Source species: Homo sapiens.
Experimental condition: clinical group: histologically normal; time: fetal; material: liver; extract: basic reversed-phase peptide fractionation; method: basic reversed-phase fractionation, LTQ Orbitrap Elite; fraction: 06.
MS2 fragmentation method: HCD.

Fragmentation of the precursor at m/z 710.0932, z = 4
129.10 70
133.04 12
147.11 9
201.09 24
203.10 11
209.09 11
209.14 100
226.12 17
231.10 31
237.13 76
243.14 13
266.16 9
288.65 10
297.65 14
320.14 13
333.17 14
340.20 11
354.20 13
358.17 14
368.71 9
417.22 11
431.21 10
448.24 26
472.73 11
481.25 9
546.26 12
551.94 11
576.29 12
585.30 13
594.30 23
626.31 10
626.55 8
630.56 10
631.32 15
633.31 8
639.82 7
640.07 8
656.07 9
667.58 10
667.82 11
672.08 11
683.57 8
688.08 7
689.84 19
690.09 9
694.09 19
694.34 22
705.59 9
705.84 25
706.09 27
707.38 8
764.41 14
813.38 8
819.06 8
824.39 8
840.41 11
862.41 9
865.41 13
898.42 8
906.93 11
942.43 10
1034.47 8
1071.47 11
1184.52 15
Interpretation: HVNKDLGNM[Oxidation]EENKKLEENNHKTEA
Confidence: 0.99
Formula: C116H189N37O44S; Precursor error: +1.0 ppm; Share of listed intensity explained: 60%; Bonds covered: 12 of 23; Organism: Homo sapiens
Ions assigned:
201.09: y2-H2O
203.10: internal TE-CO
209.14: a2
231.10: internal TE
237.13: b2
243.14: internal NK
266.16: internal HK
288.65: b5-H2O^2+
297.65: b5^2+
320.14: y3
333.17: b3-H2O
354.20: b6^2+
358.17: internal NKD
431.21: y4-NH3
448.24: y4
551.94: b14^3+
576.29: b5-H2O
585.30: y5
594.30: b5
694.09: prec-CH4SO^4+
694.34: prec-CH4SO^4+ isotope
705.59: prec-H2O^4+
705.84: prec-NH3^4+
706.09: prec-NH3^4+ isotope
707.38: b6
764.41: b7
813.38: y7
898.42: y15-NH3^2+
906.93: y15^2+
942.43: y8
1071.47: y9